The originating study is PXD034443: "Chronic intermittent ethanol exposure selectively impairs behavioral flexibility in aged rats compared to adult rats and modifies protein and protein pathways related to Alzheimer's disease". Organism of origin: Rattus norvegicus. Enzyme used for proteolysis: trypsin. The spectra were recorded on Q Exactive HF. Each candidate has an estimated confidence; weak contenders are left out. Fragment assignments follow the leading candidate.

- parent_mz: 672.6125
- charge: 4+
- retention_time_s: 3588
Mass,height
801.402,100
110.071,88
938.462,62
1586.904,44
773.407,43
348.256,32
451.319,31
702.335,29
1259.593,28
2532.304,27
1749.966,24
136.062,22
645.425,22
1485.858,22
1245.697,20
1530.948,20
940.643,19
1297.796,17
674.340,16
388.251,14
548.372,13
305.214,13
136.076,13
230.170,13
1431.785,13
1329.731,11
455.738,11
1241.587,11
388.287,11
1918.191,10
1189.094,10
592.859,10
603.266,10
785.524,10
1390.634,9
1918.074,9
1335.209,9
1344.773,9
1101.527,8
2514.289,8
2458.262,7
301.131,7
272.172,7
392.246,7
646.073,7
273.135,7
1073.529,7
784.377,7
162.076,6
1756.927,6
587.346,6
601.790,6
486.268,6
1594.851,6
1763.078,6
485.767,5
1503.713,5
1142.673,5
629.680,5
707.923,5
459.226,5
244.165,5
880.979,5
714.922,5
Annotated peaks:
801.402  b7
110.071  imm H
938.462  b8
1586.904  y9
773.407  a7
451.319  y1
702.335  b6
1259.593  b11
1749.966  y10
1485.858  y8
940.643  y3
1297.796  y6
674.340  a6
305.214  whole tag
136.076  imm Y
1241.587  b11-H2O
592.859  y5²⁺
603.266  b5
1390.634  b12
1101.527  b9
2514.289  y17-NH3
301.131  int. HY
273.135  int. HY-CO
1073.529  a9
784.377  b7-NH3
601.790  b10²⁺
1503.713  b13
629.680  y11³⁺
714.922  y7²⁺
Best match: RGQTC(+57.02)VVHYTGMLEDGK(+304.21)K(+304.21) [99%]
Precursor mass error: +1.1 ppm
Bond coverage: 11 of 17
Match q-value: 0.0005
Protein match: Peptidyl-prolyl cis-trans isomerase FKBP1A (Fkbp1a, Q62658)
Species: Rattus norvegicus